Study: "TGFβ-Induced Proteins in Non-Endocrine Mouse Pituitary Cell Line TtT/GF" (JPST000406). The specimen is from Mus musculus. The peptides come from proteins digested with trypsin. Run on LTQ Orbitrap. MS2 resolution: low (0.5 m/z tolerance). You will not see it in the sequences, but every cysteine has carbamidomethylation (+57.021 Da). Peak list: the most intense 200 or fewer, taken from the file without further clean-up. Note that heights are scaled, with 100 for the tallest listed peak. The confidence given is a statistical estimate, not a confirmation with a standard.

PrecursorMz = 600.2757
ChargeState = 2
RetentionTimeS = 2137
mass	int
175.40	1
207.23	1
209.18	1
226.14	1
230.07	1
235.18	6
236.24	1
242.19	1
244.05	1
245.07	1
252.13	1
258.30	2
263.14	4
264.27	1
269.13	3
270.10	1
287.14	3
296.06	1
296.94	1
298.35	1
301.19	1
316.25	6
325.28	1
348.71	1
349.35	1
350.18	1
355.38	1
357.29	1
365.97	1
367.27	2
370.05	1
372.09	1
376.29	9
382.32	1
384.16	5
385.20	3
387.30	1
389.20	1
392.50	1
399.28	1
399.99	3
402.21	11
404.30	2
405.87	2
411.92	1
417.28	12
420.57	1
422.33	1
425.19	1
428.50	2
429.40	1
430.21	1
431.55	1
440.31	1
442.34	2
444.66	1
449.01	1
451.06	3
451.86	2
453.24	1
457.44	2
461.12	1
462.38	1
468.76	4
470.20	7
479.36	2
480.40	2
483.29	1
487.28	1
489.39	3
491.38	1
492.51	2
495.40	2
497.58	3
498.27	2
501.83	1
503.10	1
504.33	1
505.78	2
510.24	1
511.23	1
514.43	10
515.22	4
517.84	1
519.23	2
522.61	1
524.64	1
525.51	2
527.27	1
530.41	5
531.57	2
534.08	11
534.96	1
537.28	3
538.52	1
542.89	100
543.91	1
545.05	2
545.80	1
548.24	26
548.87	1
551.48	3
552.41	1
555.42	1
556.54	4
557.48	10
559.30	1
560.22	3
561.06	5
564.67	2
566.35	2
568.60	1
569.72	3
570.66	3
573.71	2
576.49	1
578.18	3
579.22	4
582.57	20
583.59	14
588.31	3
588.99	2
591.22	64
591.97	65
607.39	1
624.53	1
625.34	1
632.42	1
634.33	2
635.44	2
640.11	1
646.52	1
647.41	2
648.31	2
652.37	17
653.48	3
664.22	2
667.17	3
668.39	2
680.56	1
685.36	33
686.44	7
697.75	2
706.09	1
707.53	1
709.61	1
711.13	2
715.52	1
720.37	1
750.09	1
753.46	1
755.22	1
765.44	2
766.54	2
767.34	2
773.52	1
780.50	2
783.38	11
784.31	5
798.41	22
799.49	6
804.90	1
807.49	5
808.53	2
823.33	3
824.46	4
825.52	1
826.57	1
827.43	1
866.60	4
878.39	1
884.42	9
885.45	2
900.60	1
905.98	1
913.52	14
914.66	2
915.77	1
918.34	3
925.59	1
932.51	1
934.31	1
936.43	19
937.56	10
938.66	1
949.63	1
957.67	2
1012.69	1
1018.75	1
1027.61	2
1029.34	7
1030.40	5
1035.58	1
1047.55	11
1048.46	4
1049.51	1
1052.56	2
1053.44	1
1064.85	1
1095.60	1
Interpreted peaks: 316.25 y2 +YK(+6.02) | 417.28 y3 +T | 548.24 y4 +M | 685.36 y5 +H | 798.41 y6 +L | 913.52 y7 +D | 514.43 y8²⁺ +N | 542.89 y9²⁺ +G | 287.14 b3 +DGN | 402.21 b4 +D | 652.37 b6 +LH | 783.38 b7 +M | 884.42 b8 +T | 1047.55 b9 +Y | 530.41 y4-H2O | 269.13 b3-H2O | 384.16 b4-H2O | 498.27 b5-NH3 | 765.44 b7-H2O | 591.22 precursor-H2O²⁺ | 531.57 y4-H2O+i | 653.48 b6+i | 686.44 y5+i | 784.31 b7+i | 799.49 y6+i | 885.45 b8+i | 914.66 y7+i | 1048.46 b9+i
Candidate sequences: {"DGNDLHMTYK(+6.02)": "very high, 99%"}
Chemical formula: C44[13C]6H76N14O18S | Share of listed intensity explained: 47% | Bond coverage: 9 of 9 | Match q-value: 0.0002 | Source protein: DnaJ homolog subfamily A member 2 (Dnaja2, Q9QYJ0) | Position in protein: 263-272 | Taxon: Mus musculus | Measured neutral mass: 1198.537 Da